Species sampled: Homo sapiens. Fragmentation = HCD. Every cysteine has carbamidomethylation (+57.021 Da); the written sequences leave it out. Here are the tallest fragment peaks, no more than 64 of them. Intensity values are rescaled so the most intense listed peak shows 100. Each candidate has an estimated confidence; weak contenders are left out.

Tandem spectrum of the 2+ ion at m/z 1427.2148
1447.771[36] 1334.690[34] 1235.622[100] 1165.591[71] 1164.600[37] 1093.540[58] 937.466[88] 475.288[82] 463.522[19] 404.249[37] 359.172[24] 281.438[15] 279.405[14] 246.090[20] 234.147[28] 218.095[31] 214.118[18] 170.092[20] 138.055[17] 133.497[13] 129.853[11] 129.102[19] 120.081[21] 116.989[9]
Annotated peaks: F immonium at 120.08, y1-H2O at 129.10, internal GVG at 214.12, y2 at 234.15, y4 at 404.25, y5 at 475.29, y9 at 937.47, y11 at 1093.54, y12 at 1164.60, y13 at 1235.62, y14 at 1334.69, y15 at 1447.77
Proposed peptide: [+42.0106]-M[+15.9949]ITGTSQADCAVLIVAAGVGEFEAGISK
Probability correct: 90%
Modifications: acetylation on the N-terminus and oxidation on M1
Molecular formula: C122H201N31O43S2
Observed mass: 2852.415 Da